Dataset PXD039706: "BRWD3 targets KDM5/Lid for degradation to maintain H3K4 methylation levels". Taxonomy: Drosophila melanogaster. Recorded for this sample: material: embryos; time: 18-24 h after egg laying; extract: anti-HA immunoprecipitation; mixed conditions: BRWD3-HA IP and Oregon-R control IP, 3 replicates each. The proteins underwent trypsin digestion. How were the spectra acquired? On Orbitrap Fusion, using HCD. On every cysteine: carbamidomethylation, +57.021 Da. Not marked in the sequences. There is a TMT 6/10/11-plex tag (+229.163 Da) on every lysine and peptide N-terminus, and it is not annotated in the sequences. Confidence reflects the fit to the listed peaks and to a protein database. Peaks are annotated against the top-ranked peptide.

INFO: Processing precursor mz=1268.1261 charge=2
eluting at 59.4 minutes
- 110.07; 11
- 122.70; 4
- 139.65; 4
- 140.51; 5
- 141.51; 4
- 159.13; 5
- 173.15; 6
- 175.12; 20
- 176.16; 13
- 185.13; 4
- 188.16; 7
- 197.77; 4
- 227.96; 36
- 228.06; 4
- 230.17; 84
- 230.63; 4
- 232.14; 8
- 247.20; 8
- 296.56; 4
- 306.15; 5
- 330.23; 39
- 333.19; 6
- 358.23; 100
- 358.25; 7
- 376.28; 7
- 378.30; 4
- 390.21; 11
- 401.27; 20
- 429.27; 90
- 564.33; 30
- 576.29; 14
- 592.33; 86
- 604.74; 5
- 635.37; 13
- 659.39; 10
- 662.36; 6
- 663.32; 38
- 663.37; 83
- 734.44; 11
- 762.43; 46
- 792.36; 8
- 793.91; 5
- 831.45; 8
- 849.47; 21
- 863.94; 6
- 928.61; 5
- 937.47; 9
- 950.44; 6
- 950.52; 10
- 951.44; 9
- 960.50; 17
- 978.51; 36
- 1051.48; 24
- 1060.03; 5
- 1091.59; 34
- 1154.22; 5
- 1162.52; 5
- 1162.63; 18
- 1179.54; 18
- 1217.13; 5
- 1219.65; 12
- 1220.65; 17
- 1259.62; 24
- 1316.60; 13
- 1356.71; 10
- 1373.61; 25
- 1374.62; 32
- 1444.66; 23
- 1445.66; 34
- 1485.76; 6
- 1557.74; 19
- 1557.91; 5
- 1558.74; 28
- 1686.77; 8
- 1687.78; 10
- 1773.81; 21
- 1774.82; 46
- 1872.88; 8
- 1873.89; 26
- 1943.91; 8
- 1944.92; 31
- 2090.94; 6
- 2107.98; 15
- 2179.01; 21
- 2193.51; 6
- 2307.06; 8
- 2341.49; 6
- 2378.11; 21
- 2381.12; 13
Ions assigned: y1 (175.12); y2 (232.14); y3 (333.19); y4 (390.21); y5 (576.29); y6 (663.32); y7 (792.36); y9 (950.44); y10 (1051.48); y11 (1179.54); y12 (1316.60); y13 (1373.61); y14 (1444.66); y15 (1557.74); y16 (1686.77); y17 (1773.81); y18 (1872.88); y19 (1943.91); b1 (358.23); b2 (429.27); b3 (592.33); b4 (663.37); b5 (762.43); b6 (849.47); b7 (978.51); b8 (1091.59); b9 (1162.63); b10 (1219.65); b11 (1356.71); y11-NH3 (1162.52); b6-H2O (831.45); b7-H2O (960.50); a1 (330.23); a2 (401.27); a3 (564.33); a4 (635.37); a5 (734.44); a7 (950.52); parent-NH3^2+ (1259.62); internal-LA (185.13); internal-AYA (306.15); immonium H (110.07); intact tag (230.17); b10 iso1 (1220.65); y13 iso1 (1374.62); y14 iso1 (1445.66); y15 iso1 (1558.74); y16 iso1 (1687.78)
Candidate: QAYAVSELAGHQTSAESWGTGR (99%)
Modified residues: only the fixed ones; Formula: C106[13C]4H168N31[15N]O37; Monoisotopic mass: 2534.2353 Da; Explained intensity: 75%; Cleavages seen: 20 of 21; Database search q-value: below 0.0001; Residues whose order the peaks leave open: S14-A15